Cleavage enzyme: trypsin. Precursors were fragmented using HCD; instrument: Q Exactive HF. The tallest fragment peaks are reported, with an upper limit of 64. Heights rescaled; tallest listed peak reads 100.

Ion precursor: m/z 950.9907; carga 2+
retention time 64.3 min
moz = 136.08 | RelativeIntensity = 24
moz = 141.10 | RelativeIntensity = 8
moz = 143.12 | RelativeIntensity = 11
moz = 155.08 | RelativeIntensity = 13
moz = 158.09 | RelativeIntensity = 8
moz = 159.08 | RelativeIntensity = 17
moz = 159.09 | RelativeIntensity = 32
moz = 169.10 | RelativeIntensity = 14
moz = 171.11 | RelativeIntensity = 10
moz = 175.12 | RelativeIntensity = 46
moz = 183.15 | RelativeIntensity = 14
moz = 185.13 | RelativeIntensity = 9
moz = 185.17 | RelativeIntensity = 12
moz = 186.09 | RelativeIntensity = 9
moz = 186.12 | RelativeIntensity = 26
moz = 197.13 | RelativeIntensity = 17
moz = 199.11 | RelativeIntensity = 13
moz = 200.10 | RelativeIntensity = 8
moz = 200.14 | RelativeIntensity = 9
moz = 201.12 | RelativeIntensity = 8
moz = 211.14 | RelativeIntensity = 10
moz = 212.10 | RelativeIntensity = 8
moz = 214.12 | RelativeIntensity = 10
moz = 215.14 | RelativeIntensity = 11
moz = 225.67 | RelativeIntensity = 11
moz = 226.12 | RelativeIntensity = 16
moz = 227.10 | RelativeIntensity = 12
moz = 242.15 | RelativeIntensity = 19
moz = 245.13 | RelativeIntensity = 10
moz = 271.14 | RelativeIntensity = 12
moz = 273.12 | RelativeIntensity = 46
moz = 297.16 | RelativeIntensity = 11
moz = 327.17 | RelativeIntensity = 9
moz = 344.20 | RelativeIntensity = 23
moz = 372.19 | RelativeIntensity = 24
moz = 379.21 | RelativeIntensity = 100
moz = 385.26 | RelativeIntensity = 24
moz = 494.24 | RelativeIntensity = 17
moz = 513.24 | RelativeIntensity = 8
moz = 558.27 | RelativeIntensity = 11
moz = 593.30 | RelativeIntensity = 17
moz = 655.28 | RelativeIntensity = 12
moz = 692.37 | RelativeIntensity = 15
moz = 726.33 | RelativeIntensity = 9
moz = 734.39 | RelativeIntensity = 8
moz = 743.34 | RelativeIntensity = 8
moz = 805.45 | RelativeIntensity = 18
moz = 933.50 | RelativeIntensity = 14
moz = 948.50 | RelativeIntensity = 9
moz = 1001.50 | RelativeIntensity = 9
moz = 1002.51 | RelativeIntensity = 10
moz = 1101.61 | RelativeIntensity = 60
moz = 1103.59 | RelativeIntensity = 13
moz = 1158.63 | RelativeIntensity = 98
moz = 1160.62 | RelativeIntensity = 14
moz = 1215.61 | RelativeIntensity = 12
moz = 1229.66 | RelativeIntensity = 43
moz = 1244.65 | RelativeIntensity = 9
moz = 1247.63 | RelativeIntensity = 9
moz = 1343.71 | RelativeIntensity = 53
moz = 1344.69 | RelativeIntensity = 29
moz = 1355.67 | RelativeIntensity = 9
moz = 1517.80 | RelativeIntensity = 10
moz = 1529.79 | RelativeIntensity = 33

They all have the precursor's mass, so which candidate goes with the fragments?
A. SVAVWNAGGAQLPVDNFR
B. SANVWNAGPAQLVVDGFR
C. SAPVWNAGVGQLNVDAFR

B. b and y ions matched: 2 for A, 17 for B and 2 for C.

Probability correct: 99%
Explained peaks: 141.10 int. PA-28, 155.08 int. GP, 158.09 y1-17, 159.08 b2, 159.09 Imm-W, 169.10 int. PA, 175.12 y1, 186.09 int. AN, 186.12 int. NV-28, 200.10 int. AQ, 214.12 int. NV, 226.12 int. AGP, 242.15 int. QL, 245.13 a3, 273.12 b3, 297.16 int. PAQ, 344.20 a4, 372.19 b4, 379.21 y3, 494.24 y4, 558.27 b5, 593.30 y5, 655.28 b6-17, 692.37 y6, 726.33 b7-17, 743.34 b7, 805.45 y7, 933.50 y8, 1101.61 y10, 1158.63 y11, 1229.66 y12, 1343.71 y13, 1529.79 y14